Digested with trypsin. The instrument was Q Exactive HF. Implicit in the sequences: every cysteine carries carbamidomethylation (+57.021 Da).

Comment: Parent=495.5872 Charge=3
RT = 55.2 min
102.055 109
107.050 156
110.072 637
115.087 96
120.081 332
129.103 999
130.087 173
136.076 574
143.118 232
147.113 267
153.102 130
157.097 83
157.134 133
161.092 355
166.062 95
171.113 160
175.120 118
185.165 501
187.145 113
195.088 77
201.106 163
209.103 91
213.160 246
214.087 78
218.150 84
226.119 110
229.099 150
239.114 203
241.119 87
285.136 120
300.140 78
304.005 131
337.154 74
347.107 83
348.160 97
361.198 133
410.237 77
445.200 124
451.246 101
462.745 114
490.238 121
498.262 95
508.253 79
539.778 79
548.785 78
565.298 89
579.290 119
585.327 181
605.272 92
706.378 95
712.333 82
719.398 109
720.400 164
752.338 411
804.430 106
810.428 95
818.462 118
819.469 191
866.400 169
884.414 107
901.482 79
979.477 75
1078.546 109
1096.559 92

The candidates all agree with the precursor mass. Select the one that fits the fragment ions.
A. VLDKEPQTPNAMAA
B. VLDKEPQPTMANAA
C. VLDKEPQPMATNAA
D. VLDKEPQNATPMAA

D - VLDKEPQNATPMAA.

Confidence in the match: near certain, 99%
Interpreted peaks: [(185.165, "a(2)"), (161.092, "y(2)"), (213.160, "b(2)"), (585.327, "b(5)"), (490.238, "y(5)"), (579.290, "y(11) 2+"), (462.745, "b(8) 2+"), (1078.546, "b(10)-H2O"), (102.055, "immonium E"), (810.428, "b(7)"), (498.262, "b(9) 2+"), (1096.559, "b(10)"), (539.778, "b(10)-H2O 2+"), (548.785, "b(10) 2+"), (300.140, "internal PMA")]